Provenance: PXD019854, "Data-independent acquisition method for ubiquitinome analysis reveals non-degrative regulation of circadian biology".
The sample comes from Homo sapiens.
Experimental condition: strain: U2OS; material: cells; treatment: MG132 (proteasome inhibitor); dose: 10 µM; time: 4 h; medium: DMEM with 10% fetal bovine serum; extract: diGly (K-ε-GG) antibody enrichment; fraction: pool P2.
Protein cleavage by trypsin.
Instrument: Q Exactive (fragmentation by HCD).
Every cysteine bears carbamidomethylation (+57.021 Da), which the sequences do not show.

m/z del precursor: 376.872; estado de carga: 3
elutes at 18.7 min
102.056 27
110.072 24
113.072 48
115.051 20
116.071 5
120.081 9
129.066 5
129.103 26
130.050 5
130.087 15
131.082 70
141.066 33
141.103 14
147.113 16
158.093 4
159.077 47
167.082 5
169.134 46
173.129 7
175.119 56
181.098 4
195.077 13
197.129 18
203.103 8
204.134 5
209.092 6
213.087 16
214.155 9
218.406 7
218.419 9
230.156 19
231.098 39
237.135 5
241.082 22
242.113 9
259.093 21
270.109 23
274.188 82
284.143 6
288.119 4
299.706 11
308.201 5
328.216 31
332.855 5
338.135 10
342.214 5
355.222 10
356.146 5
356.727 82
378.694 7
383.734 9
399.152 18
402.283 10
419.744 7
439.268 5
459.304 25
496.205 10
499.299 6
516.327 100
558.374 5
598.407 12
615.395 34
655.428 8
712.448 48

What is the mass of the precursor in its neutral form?
(m/z − 1.00728) × 3 = 1127.594 Da.

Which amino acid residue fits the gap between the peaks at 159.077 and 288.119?
A residue mass of 129.043, that of glutamate (E), matches the observed gap of 129.042.

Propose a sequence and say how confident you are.
GTEEPVK[GG]VR
Estimated confidence: confident

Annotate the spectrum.
immonium E 102.056
a2+ 131.082
b2-H2O+ 141.066
y1-NH3+ 158.093
b2+ 159.077
int PV-CO 169.134
y1+ 175.119
int PV 197.129
int TE-CO 203.103
int TE-H2O 213.087
int TE 231.098
int EE-H2O 241.082
int EE 259.093
b3-H2O+ 270.109
y2+ 274.188
b3+ 288.119
y4++ 308.201
int EEP-H2O 338.135
int VK[GG] 342.214
int EEP 356.146
y5++ 356.727
b4-H2O+ 399.152
int PVK[GG] 439.268
b5-H2O+ 496.205
y3-NH3+ 499.299
y3+ 516.327
y4+ 615.395
y5+ 712.448

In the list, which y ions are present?
y1, y2, y3, y4 and y5.

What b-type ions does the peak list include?
b2 and b3.